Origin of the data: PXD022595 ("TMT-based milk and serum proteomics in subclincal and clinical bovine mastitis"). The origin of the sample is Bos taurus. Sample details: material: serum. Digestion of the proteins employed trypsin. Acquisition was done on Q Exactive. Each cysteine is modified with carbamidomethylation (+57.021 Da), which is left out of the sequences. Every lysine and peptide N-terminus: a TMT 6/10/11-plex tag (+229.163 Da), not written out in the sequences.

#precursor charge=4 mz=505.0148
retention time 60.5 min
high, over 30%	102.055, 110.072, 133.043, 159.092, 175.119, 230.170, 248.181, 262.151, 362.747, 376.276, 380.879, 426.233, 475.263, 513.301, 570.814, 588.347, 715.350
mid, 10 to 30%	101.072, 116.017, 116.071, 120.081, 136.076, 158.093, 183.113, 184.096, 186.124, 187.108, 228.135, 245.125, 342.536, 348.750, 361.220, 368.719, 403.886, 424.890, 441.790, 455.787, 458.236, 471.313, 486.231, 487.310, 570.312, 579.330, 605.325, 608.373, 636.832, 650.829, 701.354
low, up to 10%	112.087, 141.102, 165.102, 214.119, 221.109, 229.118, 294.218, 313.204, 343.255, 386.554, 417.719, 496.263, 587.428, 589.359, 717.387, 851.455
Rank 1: KHWDDCELNVSR (0.99)
Elemental formula: C81[13C]8H139N23[15N]2O26S; Calculated monoisotopic mass: 2016.0253 Da; Error: +2.4 ppm; Intensity explained: 62%; Backbone bonds with an ion: 11 of 11
Ions assigned:
570.814,b5²⁺
475.263,y4
110.072,immonium H
230.170,tag ion
362.747,b2²⁺
159.092,immonium W
175.119,y1
102.055,immonium E
715.350,b7²⁺
513.301,b4²⁺
133.043,immonium C(cam)
262.151,y2
380.879,b5³⁺
588.347,y5
361.220,y3
650.829,b6²⁺
342.536,b4³⁺
186.124,NV-CO internal
245.125,y2-NH3
458.236,y4-NH3
158.093,y1-NH3
187.108,VS internal
228.135,LN internal
455.787,b3²⁺
112.087,immonium R-NH3
294.218,b1²⁺
717.387,y6
214.119,NV internal
587.428,b1